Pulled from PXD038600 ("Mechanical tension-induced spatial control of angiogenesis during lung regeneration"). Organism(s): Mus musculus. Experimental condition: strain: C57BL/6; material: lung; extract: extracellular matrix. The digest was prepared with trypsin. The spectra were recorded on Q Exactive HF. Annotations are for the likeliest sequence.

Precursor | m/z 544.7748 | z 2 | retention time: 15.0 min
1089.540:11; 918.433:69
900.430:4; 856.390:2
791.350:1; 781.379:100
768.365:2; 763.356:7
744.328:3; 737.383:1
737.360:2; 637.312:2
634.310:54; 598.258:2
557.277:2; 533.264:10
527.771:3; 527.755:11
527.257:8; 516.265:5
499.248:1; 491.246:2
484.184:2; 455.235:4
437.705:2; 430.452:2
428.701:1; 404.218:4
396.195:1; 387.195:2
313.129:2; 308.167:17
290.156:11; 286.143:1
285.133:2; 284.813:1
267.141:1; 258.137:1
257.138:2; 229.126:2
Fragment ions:
404.218,y3
533.264,y4
634.310,y5
781.379,y6
918.433,y7
516.265,y8^2
308.167,b3
455.235,b4
387.195,y3-NH3
763.356,y6-H2O
900.430,y7-H2O
290.156,b3-H2O
768.365,b7-H2O
257.138,int HF-CO
285.133,int HF
Possible peptides: {"GLHFTETQR": "near certain"}
Modifications: none
Chemical formula: C47H73N15O15
Mass error: -5.5 ppm
Explained intensity: 81%
Taxon: Mus musculus